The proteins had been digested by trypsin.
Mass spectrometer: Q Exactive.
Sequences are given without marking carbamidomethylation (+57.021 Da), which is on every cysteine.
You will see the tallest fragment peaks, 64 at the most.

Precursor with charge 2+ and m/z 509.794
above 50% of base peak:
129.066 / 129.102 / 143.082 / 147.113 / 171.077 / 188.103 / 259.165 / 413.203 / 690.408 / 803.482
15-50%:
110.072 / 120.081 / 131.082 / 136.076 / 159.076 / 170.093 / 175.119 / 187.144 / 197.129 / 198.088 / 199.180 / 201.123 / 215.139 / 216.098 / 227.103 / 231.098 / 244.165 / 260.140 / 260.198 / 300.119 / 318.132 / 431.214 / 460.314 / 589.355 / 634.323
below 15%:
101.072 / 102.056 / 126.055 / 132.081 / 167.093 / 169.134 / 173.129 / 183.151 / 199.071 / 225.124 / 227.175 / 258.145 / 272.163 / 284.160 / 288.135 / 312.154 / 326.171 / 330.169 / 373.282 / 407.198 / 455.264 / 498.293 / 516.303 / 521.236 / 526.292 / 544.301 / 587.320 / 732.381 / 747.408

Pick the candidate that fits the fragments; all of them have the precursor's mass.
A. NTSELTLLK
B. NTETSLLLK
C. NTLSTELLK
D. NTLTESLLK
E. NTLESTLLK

D. Matched b and y ions stand at 5 for A, 5 for B, 6 for C, 8 for D and 6 for E.

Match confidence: firm
Annotated peaks: imm E (102.056); y1-18 (129.102); y1 (147.113); a2 (188.103); b2-18 (198.088); b2-17 (199.071); b2 (216.098); y2 (260.198); int(TES-18) (300.119); b3-17 (312.154); int(TES) (318.132); int(ESL) (330.169); y3 (373.282); b4-17 (413.203); int(LTES) (431.214); y4 (460.314); y5 (589.355); y6 (690.408); y7 (803.482)